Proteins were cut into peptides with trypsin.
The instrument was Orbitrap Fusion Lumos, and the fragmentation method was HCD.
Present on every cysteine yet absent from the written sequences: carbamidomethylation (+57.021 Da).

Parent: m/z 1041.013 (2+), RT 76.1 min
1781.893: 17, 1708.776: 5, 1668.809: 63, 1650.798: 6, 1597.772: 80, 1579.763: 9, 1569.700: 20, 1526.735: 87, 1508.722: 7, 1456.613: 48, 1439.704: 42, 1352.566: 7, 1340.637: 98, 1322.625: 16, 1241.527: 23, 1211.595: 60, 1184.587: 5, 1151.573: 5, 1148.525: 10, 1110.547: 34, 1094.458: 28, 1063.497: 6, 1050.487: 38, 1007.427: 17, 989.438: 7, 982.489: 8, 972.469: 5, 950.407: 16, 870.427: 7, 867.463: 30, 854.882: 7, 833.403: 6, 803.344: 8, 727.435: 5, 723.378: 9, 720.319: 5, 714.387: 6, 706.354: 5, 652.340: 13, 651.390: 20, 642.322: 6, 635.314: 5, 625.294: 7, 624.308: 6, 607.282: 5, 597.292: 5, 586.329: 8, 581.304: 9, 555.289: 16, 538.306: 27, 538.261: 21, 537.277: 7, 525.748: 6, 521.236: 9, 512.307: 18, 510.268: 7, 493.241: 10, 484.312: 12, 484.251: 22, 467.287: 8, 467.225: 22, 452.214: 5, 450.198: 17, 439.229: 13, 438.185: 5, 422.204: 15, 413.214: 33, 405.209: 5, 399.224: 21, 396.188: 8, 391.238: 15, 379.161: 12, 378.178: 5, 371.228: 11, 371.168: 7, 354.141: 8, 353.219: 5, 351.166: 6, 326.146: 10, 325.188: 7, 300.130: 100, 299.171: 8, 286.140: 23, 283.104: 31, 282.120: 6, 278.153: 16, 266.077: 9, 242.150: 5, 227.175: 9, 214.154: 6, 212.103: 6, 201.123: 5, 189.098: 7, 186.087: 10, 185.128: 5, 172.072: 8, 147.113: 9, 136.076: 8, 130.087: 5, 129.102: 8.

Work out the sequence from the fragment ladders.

In neutral form, the 2+ precursor at m/z 1041.013 has a mass of 2080.011 Da.

Beginning at water plus a proton (19.018), read the y ions from the C-terminus:
y1 147.113: +128.095 = K
y2 278.153: +131.040 = M
y3 391.238: +113.085 = L/I
y4 538.306: +147.068 = F
y5 651.390: +113.084 = L/I
y7 867.463: +216.073 = tentatively D + T, or E + S, order unknown
y8 982.489: +115.026 = D
y ion 1110.547: +128.058 = tentatively Q, or A + G, order unknown
y ion 1211.595: +101.048 = T
y ion 1340.637: +129.042 = E
y ion 1439.704: +99.067 = V
y ion 1526.735: +87.031 = S
y ion 1597.772: +71.037 = A
y ion 1668.809: +71.037 = A
y ion 1781.893: +113.084 = L/I
From the end of the y ladder to the whole peptide (MH+): 299.13 = an unassigned stretch

The b ions, taken from the N-terminus, build up from a proton (1.007):
b2 172.072: +171.065 = tentatively G + N, order unknown
b3 300.130: +128.058 = Q
b4 413.214: +113.084 = L/I
b5 484.251: +71.037 = A
b6 555.289: +71.038 = A
b7 642.322: +87.033 = S
b9 870.427: +228.105 = tentatively D + L/I, or E + V, or M + P, or N + N, order unknown

Putting the steps together: <171.065>QLAASVET<128.058>D<216.073>LFLMK. This is not a full sequence. L is written for L/I.

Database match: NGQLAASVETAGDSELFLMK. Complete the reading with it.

- NG: calculated 171.064, observed 171.065
- AG: calculated 128.059, observed 128.058
- SE: calculated 216.075, observed 216.073
Total: 2080.015 Da calculated, 2080.011 Da from the precursor.

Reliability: 0.99
Peak identities:
* 129.102 = y1-H2O
* 130.087 = y1-NH3
* 147.113 = y1
* 172.072 = b2
* 185.128 = int(LA)
* 186.087 = int(GQ)
* 214.154 = int(QL-CO)
* 242.150 = int(QL)
* 278.153 = y2
* 282.120 = b3-H2O
* 283.104 = b3-NH3
* 299.171 = int(GQL)
* 300.130 = b3
* 391.238 = y3
* 396.188 = b4-NH3
* 413.214 = b4
* 467.225 = b5-NH3
* 484.251 = b5
* 537.277 = b6-H2O
* 538.261 = b6-NH3
* 538.306 = y4
* 555.289 = b6
* 597.292 = y11-H2O(2+)
* 624.308 = b7-H2O
* 625.294 = b7-NH3
* 642.322 = b7
* 651.390 = y5
* 723.378 = b8-H2O
* 867.463 = y7
* 870.427 = b9
* 982.489 = y8
* 1110.547 = y10
* 1211.595 = y11
* 1322.625 = y12-H2O
* 1340.637 = y12
* 1439.704 = y13
* 1508.722 = y14-H2O
* 1526.735 = y14
* 1579.763 = y15-H2O
* 1597.772 = y15
* 1650.798 = y16-H2O
* 1668.809 = y16
* 1781.893 = y17